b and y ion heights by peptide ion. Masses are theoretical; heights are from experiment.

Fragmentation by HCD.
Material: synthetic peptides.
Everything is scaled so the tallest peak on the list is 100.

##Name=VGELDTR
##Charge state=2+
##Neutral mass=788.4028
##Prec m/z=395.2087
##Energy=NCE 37
mz, RelativeIntensity (%), Annotation
157.097, 21, b2
175.119, 32, y1
276.167, 100, y2
286.140, 4, b3
391.194, 21, y3
504.278, 34, y4
615.298, 6, b6
633.320, 16, y5
690.342, 86, y6

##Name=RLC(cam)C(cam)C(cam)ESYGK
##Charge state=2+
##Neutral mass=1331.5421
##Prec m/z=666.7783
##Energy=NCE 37
mz, RelativeIntensity (%), Annotation
147.113, 38, y1
204.134, 100, y2
270.192, 7, b2
367.198, 29, y3
375.646, 2, b5^2
430.223, 20, b3
440.167, 3, b6^2
454.230, 16, y4
483.683, 6, b7^2
583.272, 2, y5
590.254, 29, b4
743.303, 3, y6
750.284, 21, b5
879.327, 55, b6
903.333, 3, y7
966.359, 71, b7
1129.422, 18, b8
1186.444, 22, b9

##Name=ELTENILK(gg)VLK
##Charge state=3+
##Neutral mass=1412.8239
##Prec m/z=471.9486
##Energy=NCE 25
mz, RelativeIntensity (%), Annotation
147.113, 35, y1
243.134, 7, b2
260.197, 34, y2
301.205, 31, y4^2
357.747, 40, y5^2
359.265, 41, y3
414.289, 16, y6^2
471.311, 24, y7^2
473.224, 3, b4
535.832, 24, y8^2
586.356, 92, y9^2
587.267, 16, b5
601.403, 100, y4
642.898, 3, y10^2
700.351, 16, b6
714.487, 77, y5
813.435, 4, b7
827.571, 9, y6
941.614, 27, y7

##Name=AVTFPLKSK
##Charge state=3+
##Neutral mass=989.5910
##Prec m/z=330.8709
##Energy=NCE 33
mz, RelativeIntensity (%), Annotation
147.113, 11, y1
171.113, 21, b2
234.145, 50, y2
272.160, 2, b3
286.692, 47, y5^2
360.226, 4, y6^2
362.240, 64, y3
475.324, 32, y4
572.377, 100, y5
719.445, 6, y6
820.493, 2, y7

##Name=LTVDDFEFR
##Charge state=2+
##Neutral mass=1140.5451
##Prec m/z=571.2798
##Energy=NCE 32
mz, RelativeIntensity (%), Annotation
175.119, 8, y1
215.139, 37, b2
322.187, 23, y2
429.234, 1, b4
451.230, 7, y3
598.298, 35, y4
713.325, 42, y5
828.352, 94, y6
927.421, 100, y7
1028.468, 37, y8

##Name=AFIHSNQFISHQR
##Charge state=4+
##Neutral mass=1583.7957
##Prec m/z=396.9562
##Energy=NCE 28
mz, RelativeIntensity (%), Annotation
175.119, 15, y1
219.113, 8, b2
220.622, 9, y3^2
235.132, 1, b4^2
264.138, 16, y4^2
303.178, 15, y2
320.680, 12, y5^2
335.669, 2, b6^2
394.214, 6, y6^2
418.543, 45, y10^3
440.236, 25, y3
456.237, 14, y11^3
458.243, 2, y7^2
469.256, 5, b4
505.260, 7, y12^3
515.265, 3, y8^2
527.268, 100, y4
558.781, 24, y9^2
627.310, 27, y10^2
640.353, 37, y5
670.331, 2, b6
787.421, 12, y6
798.389, 1, b7
915.480, 3, y7
1029.522, 4, y8
1116.554, 3, y9

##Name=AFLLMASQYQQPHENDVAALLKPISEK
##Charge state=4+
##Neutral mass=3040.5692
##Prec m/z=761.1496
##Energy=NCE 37
mz, RelativeIntensity (%), Annotation
147.113, 8, y1
219.113, 100, b2
276.155, 3, y2
332.197, 60, b3
363.187, 23, y3
445.281, 7, b4
464.297, 3, y8^2
476.271, 3, y4
499.816, 3, y9^2
535.334, 3, y10^2
555.305, 12, y15^3
573.324, 88, y5
576.321, 2, b5
584.869, 1, y11^2
587.656, 1, y16^3
701.419, 23, y6
763.925, 2, y14^2
814.503, 14, y7
832.454, 8, y15^2
880.981, 22, y16^2
927.587, 8, y8
998.624, 10, y9
1009.039, 2, y18^2
1069.662, 9, y10
1090.571, 4, y19^2
1168.730, 4, y11
1198.116, 2, y21^2
1233.635, 2, y22^2
1283.757, 2, y12
1397.800, 3, y13
1526.842, 3, y14
1760.954, 3, y16

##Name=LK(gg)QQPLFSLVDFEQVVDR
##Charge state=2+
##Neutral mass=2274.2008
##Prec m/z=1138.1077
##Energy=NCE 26
mz, RelativeIntensity (%), Annotation
175.119, 19, y1
290.146, 15, y2
356.229, 34, b2
389.214, 22, y3
484.288, 42, b3
488.283, 12, y4
612.346, 88, b4
616.341, 18, y5
709.399, 5, b5
745.384, 16, y6
822.483, 21, b6
832.438, 8, y14^2
892.452, 35, y7
896.467, 4, y15^2
960.497, 13, y16^2
969.552, 35, b7
1007.479, 47, y8
1056.584, 15, b8
1081.566, 39, y17^2
1106.548, 28, y9
1169.668, 12, b9
1219.632, 22, y10
1268.736, 21, b10
1306.664, 53, y11
1383.763, 12, b11
1453.732, 28, y12
1530.832, 6, b12
1566.816, 5, y13
1659.874, 4, b13
1663.869, 100, y14
1791.928, 16, y15
1887.001, 4, b15
1919.986, 13, y16

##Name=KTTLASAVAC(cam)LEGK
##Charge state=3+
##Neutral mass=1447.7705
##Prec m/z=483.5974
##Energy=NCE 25
mz, RelativeIntensity (%), Annotation
147.113, 8, y1
204.134, 11, y2
303.649, 6, y5^2
333.177, 6, y3
337.198, 2, b7^2
339.168, 15, y6^2
386.732, 3, b8^2
388.702, 8, y7^2
424.221, 2, y8^2
444.282, 5, b4
446.261, 15, y4
515.319, 7, b5
602.351, 13, b6
606.292, 42, y5
673.388, 71, b7
677.329, 100, y6
772.456, 17, b8
776.397, 24, y7
843.493, 6, b9
847.434, 3, y8
1003.524, 2, b10

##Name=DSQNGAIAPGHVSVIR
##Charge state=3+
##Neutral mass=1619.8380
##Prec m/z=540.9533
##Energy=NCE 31
mz, RelativeIntensity (%), Annotation
175.119, 5, y1
203.066, 10, b2
331.125, 4, b3
355.719, 17, y6^2
384.230, 6, y7^2
432.756, 100, y8^2
445.168, 4, b4
468.275, 67, y9^2
474.303, 19, y4
502.189, 3, b5
524.817, 18, y10^2
560.335, 6, y11^2
573.372, 17, y5
588.846, 19, y12^2
645.867, 15, y13^2
710.431, 6, y6
767.452, 13, y7
864.505, 85, y8
935.542, 29, y9
1048.626, 8, y10

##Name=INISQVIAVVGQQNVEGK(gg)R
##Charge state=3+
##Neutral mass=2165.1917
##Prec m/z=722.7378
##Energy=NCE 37
mz, RelativeIntensity (%), Annotation
175.119, 20, y1
228.134, 100, b2
341.218, 13, b3
417.257, 5, y2
428.250, 19, b4
474.278, 40, y3
556.309, 5, b5
565.289, 1, y9^2
603.321, 45, y4
614.823, 4, y10^2
655.377, 16, b6
664.357, 3, y11^2
702.389, 24, y5
768.461, 4, b7
816.432, 45, y6
839.499, 7, b8
938.567, 2, b9
944.491, 31, y7
1072.549, 14, y8
1129.571, 86, y9
1228.639, 52, y10
1327.708, 21, y11
1398.745, 28, y12
1511.829, 11, y13
1610.897, 2, y14

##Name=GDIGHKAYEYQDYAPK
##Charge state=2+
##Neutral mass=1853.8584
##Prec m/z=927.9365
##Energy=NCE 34
mz, RelativeIntensity (%), Annotation
147.113, 20, y1
244.166, 100, y2
315.203, 21, y3
478.266, 13, y4
480.220, 22, b5
567.764, 3, b10^2
593.293, 6, y5
608.315, 15, b6
631.794, 3, b11^2
679.352, 12, b7
689.307, 11, b12^2
756.859, 6, y12^2
841.912, 4, y14^2
842.416, 11, b8
884.415, 6, y7
971.458, 9, b9
1013.457, 4, y8
1134.521, 7, b10
1176.521, 6, y9
1247.558, 13, y10
1375.653, 6, y11
1377.607, 7, b12
1611.707, 8, b14

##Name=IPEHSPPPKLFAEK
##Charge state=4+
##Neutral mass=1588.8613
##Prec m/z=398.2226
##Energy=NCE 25
mz, RelativeIntensity (%), Annotation
147.113, 4, y1
276.155, 1, y2
342.871, 2, y9^3
347.193, 3, y3
416.750, 2, y7^2
417.568, 5, y11^3
460.582, 3, y12^3
465.276, 10, y8^2
477.246, 1, b4
492.269, 2, b9^2
492.933, 100, y13^3
494.261, 6, y4
513.803, 9, y9^2
557.319, 5, y10^2
607.345, 7, y5
625.848, 8, y11^2
690.370, 3, y12^2
735.440, 2, y6
832.493, 6, y7
929.545, 2, y8
1026.598, 3, y9

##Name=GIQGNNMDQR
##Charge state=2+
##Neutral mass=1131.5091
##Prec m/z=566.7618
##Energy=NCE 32
mz, RelativeIntensity (%), Annotation
171.113, 23, b2
175.119, 14, y1
299.171, 8, b3
303.178, 72, y2
418.204, 20, y3
481.709, 7, y8^2
549.245, 22, y4
663.288, 16, y5
777.331, 18, y6
834.352, 100, y7
962.411, 37, y8